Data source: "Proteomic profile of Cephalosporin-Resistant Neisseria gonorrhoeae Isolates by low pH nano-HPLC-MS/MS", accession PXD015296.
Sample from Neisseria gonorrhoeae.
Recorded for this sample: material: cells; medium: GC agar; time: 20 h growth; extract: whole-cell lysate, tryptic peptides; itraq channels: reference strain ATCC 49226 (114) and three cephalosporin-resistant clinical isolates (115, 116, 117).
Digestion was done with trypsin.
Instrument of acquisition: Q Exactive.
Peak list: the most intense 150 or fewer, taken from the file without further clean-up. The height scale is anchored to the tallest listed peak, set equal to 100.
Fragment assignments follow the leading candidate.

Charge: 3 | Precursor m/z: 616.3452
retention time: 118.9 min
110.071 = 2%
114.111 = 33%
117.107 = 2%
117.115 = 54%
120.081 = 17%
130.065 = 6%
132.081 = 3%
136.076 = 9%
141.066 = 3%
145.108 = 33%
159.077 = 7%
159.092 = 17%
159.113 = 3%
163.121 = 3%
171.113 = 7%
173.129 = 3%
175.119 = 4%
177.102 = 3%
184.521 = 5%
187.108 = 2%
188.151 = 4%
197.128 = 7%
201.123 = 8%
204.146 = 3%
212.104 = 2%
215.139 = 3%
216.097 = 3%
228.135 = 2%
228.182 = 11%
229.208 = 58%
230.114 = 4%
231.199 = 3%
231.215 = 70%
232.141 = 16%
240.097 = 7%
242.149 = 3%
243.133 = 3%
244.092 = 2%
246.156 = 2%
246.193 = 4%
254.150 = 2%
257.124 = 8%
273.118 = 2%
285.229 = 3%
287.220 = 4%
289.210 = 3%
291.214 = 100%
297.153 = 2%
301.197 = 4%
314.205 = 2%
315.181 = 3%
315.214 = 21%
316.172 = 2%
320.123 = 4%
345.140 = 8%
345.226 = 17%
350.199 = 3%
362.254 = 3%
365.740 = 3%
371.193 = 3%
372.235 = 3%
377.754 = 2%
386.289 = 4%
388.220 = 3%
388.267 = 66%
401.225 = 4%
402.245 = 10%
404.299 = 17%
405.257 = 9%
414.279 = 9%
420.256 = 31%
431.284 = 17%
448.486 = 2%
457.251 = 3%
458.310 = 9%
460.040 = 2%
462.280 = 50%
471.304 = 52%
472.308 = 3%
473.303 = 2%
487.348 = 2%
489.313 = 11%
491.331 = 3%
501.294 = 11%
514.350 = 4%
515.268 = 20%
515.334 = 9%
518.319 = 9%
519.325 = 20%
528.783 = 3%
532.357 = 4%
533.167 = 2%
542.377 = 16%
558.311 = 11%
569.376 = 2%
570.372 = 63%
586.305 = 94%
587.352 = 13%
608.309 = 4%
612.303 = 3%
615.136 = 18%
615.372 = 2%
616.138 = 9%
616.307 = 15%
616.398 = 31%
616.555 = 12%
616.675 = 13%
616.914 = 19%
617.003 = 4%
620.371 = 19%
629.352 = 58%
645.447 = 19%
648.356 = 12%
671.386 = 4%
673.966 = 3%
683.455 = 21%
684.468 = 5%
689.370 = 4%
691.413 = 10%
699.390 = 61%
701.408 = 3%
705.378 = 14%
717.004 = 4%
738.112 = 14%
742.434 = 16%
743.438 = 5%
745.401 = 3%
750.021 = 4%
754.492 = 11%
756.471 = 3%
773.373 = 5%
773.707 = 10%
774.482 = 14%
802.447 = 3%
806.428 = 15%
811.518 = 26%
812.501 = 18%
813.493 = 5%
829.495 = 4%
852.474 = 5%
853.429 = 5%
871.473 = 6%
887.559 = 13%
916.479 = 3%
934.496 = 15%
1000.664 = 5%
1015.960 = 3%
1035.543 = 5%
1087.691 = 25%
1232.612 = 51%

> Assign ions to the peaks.
- 114.111: tag reporter
- 117.107: tag reporter
- 117.115: tag reporter
- 145.108: tag ion
- 212.104: internal TGA-H2O
- 230.114: internal TGA
- 242.149: internal GAI
- 244.092: internal GAD
- 257.124: internal AQG
- 291.214: y1
- 345.140: internal TGAD
- 401.225: b3
- 402.245: y2-H2O
- 420.256: y2
- 515.268: b5
- 519.325: y3
- 558.311: a6
- 586.305: b6
- 620.371: y4
- 691.413: y5
- 699.390: b7
- 916.479: y8-H2O
- 934.496: y8
- 1035.543: y9

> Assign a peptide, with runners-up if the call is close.
[iTRAQ4plex]-GAQGGAILTGADATVEK[iTRAQ4plex]
Estimated confidence: fairly confident
Apparently also in the isolation window: [iTRAQ4plex]-AVWQLEQGASVAGTNTGWGNK[iTRAQ4plex], 4+, precursor 616.32. Ions: b2 315.214, y2 405.257, y3 462.280, b3 501.294, b4 629.352, y4 648.356, y5 705.378, b5 742.434, y6 806.428, b6 871.473